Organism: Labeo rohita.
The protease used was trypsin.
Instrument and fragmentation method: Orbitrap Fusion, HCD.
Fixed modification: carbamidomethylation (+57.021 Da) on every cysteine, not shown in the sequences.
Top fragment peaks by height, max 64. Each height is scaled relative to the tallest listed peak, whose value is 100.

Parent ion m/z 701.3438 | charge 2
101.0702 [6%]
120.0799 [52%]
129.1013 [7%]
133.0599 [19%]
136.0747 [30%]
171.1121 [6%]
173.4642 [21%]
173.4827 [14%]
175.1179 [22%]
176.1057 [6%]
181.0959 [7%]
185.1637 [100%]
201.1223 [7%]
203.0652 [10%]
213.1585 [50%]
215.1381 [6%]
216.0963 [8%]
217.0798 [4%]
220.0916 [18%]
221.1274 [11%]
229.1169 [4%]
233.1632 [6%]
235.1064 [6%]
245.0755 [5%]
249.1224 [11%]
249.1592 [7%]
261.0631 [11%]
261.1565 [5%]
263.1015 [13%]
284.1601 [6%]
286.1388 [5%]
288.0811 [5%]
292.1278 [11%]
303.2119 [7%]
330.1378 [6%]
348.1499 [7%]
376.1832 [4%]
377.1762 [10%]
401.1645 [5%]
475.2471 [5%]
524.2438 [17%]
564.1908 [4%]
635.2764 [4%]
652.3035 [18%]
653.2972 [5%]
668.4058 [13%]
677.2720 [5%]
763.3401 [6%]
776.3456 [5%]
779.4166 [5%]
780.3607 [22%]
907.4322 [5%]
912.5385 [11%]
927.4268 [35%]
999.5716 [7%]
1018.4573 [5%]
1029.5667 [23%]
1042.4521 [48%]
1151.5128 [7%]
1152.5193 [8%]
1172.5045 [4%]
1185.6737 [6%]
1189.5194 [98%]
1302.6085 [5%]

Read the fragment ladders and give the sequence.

The 2+ precursor at m/z 701.3438 corresponds to a neutral mass of 1400.673 Da.

y ions read from the C-terminal end; the starting point is water plus a proton (19.018):
y1 175.1179: +156.1001 = R
y3 377.1762: +202.0583 = possibly A + M, or D + S (order not shown)
y4 524.2438: +147.0676 = F
y5 652.3035: +128.0597 = Q
y6 780.3607: +128.0572 = Q
y7 927.4268: +147.0661 = F
y8 1042.4521: +115.0253 = D
y9 1189.5194: +147.0673 = F
y10 1302.6085: +113.0891 = L/I
Step from the final y ion to the whole peptide (MH+): 99.07 = V

Putting the steps together: VLFDFQQF[202.0583]R. This is not a full sequence. Each L may be isoleucine.

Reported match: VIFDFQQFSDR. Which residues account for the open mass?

The gap of 202.0583 is SD, calculated 202.059.
The peptide's calculated mass is 1400.672 Da.

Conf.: confident, 99%
Fragment annotation:
ion	m/z
y1+	175.1179
y3+	377.1762
y4+	524.2438
y5+	652.3035
y6+	780.3607
y7+	927.4268
y8+	1042.4521
y9+	1189.5194
y10+	1302.6085
b2+	213.1585
y5-NH3+	635.2764
y6-NH3+	763.3401
y9-NH3+	1172.5045
a2+	185.1637
SD internal	203.0652
IF-CO internal	233.1632
FS internal	235.1064
IF internal	261.1565
FD internal	263.1015
IFD internal	376.1832
imm Q	101.0702
imm F	120.0799